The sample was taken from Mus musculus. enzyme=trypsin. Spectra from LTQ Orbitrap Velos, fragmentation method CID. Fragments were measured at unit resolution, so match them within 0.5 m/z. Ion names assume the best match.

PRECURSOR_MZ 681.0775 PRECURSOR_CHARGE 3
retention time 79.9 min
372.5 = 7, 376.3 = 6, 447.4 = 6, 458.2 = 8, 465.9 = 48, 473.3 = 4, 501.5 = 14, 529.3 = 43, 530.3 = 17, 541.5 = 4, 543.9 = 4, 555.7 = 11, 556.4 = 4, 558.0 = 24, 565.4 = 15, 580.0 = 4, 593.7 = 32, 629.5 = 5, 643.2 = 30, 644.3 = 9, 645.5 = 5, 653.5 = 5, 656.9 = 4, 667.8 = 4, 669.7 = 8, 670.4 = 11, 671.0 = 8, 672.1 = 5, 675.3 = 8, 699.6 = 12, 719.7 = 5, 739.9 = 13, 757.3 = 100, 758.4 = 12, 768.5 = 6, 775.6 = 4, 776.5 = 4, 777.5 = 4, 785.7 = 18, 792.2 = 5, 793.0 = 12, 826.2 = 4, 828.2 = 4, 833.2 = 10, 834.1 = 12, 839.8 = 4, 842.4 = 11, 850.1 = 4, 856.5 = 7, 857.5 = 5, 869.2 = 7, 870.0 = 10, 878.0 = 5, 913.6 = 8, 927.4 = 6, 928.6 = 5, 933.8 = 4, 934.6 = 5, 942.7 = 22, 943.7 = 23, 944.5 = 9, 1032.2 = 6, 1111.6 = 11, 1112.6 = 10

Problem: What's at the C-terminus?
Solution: Arginine, i.e. R.

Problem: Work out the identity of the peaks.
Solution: 529.3 y5+, 856.5 y8+ +VLD, 927.4 y9+ +A, 1111.6 y11+ +AI, 850.1 y14++ +DK(tmt)D, 458.2 b2+ +(tmt)-LD, 465.9 b4++ +K(tmt)D, 501.5 b5++ +A, 558.0 b6++ +I, 593.7 b7++ +A, 643.2 b8++ +V, 699.6 b9++ +L, 785.7 b11++ +DG, 842.4 b12++ +I, 913.6 b4-NH3+, 833.2 b12-H2O++, 757.3 y7+ or b10++, 675.3 precursor-H2O+++, 530.3 y5+ M+1, 857.5 y8+ M+1

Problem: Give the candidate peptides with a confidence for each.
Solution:
1) (tmt)-LDK(tmt)DAIAVLDGIPSR (confidence 99%)

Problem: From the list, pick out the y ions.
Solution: y5, y8, y9, y11 and y14.

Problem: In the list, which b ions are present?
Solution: b2, b4, b5, b6, b7, b8, b9, b11 and b12.

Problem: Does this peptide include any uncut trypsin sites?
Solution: Cleavage was missed after K3, for a total of 1.

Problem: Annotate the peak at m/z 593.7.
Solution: The annotation at m/z 593.7 is b7++, which stands for the first 7 residues (LDKDAIA), charge 2+.